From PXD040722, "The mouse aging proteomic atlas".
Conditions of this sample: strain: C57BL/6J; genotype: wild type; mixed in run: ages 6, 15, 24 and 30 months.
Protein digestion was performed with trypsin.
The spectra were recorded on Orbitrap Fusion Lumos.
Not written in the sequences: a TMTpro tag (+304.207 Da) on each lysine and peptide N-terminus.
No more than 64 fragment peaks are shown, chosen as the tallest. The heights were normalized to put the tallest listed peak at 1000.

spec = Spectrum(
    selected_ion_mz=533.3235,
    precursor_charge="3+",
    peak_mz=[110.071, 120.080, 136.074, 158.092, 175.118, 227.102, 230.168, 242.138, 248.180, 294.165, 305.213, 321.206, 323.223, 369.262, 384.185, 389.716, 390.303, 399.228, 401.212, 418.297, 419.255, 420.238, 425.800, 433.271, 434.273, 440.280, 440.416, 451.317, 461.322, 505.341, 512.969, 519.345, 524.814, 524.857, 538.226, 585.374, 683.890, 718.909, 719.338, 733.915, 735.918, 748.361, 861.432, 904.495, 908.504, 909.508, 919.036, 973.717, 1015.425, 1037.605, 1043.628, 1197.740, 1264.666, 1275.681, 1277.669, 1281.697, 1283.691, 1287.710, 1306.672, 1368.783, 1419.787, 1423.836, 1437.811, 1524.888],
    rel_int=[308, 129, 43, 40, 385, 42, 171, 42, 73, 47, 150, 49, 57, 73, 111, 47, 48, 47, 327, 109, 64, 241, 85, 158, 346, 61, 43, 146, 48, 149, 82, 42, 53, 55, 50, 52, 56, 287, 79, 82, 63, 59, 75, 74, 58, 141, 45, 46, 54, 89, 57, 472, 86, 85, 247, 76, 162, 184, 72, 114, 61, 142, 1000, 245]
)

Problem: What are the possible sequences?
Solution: KLAFEPER
Chance of being right: 90%

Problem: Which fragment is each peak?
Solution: F immonium at 120.080, y(1)-17 at 158.092, y(1) at 175.118, intact tag at 305.213, b(1)(2+) at 369.262, y(3)-17 at 384.185, y(3) at 401.212, b(2)(2+) at 425.800, b(3)(2+) at 461.322, y(6) at 748.361, y(7) at 861.432, b(5) at 1197.740, b(7) at 1423.836

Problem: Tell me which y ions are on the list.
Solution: y1, y3, y6 and y7.

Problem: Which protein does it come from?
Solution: Zinc-alpha-2-glycoprotein (Azgp1, Q64726), residues 240 to 247.